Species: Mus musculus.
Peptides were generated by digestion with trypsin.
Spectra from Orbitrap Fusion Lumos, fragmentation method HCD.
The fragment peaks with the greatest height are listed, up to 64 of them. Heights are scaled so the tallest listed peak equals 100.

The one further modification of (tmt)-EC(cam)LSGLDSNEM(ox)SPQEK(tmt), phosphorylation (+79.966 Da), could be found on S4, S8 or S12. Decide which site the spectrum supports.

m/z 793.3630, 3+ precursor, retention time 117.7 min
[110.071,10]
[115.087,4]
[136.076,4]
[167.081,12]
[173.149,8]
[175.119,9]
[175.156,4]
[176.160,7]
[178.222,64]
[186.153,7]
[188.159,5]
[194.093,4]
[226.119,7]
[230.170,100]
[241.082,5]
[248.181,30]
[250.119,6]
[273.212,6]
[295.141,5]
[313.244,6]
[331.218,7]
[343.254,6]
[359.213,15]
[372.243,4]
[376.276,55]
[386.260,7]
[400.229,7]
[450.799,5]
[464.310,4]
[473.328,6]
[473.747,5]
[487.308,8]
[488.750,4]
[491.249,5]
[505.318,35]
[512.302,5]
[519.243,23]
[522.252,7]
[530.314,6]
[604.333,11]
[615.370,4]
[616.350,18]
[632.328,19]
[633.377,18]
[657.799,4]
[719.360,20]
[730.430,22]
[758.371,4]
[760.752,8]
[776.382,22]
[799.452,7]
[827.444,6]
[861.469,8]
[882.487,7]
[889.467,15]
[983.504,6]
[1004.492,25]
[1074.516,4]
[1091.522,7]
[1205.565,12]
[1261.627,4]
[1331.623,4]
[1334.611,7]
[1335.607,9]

It is on S12, making the peptide (tmt)-EC(cam)LSGLDSNEM(ox)S(ph)PQEK(tmt). What is seen for b8 at 1091.522, b9 at 1205.565 and b10 at 1334.611 fits S12 and does not fit S8. S12 fits b4 at 719.360, b5 at 776.382 and b7 at 1004.492; the alternative, S4, fails to.

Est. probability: 99%
Labelled peaks: 226.119 is PQ internal, 230.170 is intact tag, 331.218 is a1, 359.213 is b1, 376.276 is y1, 400.229 is y5-H3PO4++, 473.747 is y6-H3PO4++, 487.308 is y2-H2O, 491.249 is a2, 505.318 is y2, 519.243 is b2, 604.333 is a3, 615.370 is y3-H2O, 616.350 is y3-NH3, 632.328 is b3, 633.377 is y3, 719.360 is b4, 730.430 is y4, 758.371 is b5-H2O, 776.382 is b5, 799.452 is y5-H3PO4, 861.469 is a6, 889.467 is b6, 1004.492 is b7, 1091.522 is b8, 1205.565 is b9, 1334.611 is b10, 1335.607 is b10 M+1